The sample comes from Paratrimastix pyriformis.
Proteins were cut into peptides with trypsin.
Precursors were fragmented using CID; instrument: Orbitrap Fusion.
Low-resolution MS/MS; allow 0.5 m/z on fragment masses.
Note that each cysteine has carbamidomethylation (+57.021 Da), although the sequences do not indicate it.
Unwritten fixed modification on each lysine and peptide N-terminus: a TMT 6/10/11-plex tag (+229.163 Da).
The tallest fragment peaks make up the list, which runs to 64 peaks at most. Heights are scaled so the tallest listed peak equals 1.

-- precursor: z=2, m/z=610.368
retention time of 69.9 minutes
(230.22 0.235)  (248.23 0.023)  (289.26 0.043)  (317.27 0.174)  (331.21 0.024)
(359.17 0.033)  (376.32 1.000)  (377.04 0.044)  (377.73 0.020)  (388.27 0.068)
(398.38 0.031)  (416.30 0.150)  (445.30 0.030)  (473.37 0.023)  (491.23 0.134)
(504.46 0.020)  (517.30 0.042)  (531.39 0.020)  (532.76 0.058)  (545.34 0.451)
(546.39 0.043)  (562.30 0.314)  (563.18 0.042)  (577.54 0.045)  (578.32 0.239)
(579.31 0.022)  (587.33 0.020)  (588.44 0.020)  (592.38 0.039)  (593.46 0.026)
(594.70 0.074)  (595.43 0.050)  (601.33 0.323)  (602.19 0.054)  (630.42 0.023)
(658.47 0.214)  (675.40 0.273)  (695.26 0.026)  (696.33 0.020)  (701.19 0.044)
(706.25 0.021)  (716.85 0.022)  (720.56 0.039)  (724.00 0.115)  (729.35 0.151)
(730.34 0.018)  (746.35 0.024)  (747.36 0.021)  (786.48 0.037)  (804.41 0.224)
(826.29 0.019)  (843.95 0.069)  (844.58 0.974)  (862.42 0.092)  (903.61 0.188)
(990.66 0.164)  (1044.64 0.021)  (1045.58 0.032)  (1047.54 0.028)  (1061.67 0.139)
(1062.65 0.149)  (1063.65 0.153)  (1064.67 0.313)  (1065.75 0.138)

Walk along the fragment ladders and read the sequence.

The neutral mass is 1218.721 Da for the 2+ precursor at m/z 610.368.

The y ladder begins at 19.018 (water plus a proton) and is read from the C-terminus:
y1 376.32: +357.30 = K(+229.16)
y2 491.23: +114.91 = D
y3 562.30: +71.07 = A
y4 675.40: +113.10 = L/I
y5 804.41: +129.01 = E
y6 903.61: +99.20 = V
Remaining mass between the last y ion and MH+: 316.12 = S with the terminal +229.16

Series: b; read from: N-terminus; start: a proton (1.007):
b1 317.27: +316.26 = S with the terminal +229.16
b2 416.30: +99.03 = V
b3 545.34: +129.04 = E
b4 658.47: +113.13 = L/I
b5 729.35: +70.88 = A
b6 844.58: +115.23 = D
Going from the last b ion to the whole peptide (MH+ minus water): 357.14 = K(+229.16)

We match the spectrum to SVEIADK, calculated mass 1218.723 Da. The ladders do not distinguish L from I.

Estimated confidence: firm, 99%
Annotated peaks:
376.32 y1+
491.23 y2+
562.30 y3+
675.40 y4+
804.41 y5+
903.61 y6+
317.27 b1+
416.30 b2+
545.34 b3+
658.47 b4+
729.35 b5+
844.58 b6+
473.37 y2-H2O+
786.48 y5-H2O+
398.38 b2-H2O+
289.26 a1+
388.27 a2+
517.30 a3+
630.42 a4+
601.33 parent-H2O++
546.39 b3+ isotope
563.18 y3+ isotope
730.34 b5+ isotope